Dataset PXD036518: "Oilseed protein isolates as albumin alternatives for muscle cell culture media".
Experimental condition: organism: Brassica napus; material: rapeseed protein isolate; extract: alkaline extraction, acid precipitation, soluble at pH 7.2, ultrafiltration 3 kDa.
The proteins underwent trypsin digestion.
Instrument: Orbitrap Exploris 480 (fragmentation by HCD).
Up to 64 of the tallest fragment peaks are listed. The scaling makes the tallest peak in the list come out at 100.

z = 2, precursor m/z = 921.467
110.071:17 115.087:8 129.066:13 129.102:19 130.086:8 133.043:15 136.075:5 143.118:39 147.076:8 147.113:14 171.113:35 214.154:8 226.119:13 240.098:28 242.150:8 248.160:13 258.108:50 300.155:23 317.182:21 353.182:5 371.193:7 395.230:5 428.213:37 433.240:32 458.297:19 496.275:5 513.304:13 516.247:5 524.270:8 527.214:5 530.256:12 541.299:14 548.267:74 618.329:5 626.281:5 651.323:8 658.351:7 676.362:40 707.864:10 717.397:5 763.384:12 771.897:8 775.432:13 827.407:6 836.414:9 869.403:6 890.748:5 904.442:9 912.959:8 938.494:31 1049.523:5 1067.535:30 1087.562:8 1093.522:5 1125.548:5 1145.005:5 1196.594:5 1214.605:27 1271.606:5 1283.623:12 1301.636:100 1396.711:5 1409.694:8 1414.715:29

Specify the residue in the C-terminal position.
Lysine, i.e. K.

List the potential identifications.
GIEQISFEYVKN(+0.98)GQTK, confident

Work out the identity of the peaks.
147.113: y_1
248.160: y_2
433.240: y_4
548.267: y_5
676.362: y_6
775.432: y_7
938.494: y_8
1067.535: y_9
1214.605: y_10
1301.636: y_11
651.323: y_11²⁺
1414.715: y_12
707.864: y_12²⁺
771.897: y_13²⁺
836.414: y_14²⁺
171.113: b_2
300.155: b_3
428.213: b_4
541.299: b_5
904.442: b_8
1409.694: b_12
129.102: y_1-H2O
130.086: y_1-NH3
530.256: y_5-H2O
658.351: y_6-H2O
1049.523: y_9-H2O
1196.594: y_10-H2O
1283.623: y_11-H2O
1396.711: y_12-H2O
763.384: y_13-NH3²⁺
827.407: y_14-H2O²⁺
524.270: b_5-NH3
143.118: a_2
513.304: a_5
912.959: p-NH3²⁺
214.154: internal QI-CO
240.098: internal EQ-H2O
242.150: internal QI
258.108: internal EQ
353.182: internal IEQ-H2O
371.193: internal IEQ
527.214: internal SFEY
136.075: immonium Y